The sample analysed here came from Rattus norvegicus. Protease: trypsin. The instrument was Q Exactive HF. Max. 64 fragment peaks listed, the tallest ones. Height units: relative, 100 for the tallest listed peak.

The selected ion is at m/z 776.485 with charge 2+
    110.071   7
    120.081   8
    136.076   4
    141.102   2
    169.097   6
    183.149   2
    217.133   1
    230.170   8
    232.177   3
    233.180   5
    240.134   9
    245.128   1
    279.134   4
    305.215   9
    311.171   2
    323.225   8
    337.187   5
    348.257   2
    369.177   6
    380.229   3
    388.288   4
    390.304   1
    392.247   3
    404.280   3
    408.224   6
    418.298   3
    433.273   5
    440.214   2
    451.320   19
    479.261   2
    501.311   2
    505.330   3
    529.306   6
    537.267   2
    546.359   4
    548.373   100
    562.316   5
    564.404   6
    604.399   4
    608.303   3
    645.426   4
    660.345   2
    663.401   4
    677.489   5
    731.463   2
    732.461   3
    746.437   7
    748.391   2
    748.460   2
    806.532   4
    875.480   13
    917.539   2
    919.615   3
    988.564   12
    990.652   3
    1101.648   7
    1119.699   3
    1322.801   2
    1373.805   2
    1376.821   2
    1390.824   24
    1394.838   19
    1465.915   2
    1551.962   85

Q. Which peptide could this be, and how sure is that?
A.
1) [TMTpro]-QEALELIK[TMTpro], very strong

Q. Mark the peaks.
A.
  305.215 tag ion
  433.273 b1
  451.320 y1
  562.316 b2
  564.404 y2
  677.489 y3
  746.437 b4
  806.532 y4
  875.480 b5
  919.615 y5
  988.564 b6
  990.652 y6
  1101.648 b7
  1119.699 y7
  1551.962 parent

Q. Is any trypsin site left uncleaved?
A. It has none.

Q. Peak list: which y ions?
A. y1, y2, y3, y4, y5, y6 and y7.

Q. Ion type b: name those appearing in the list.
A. b1, b2, b4, b5, b6 and b7.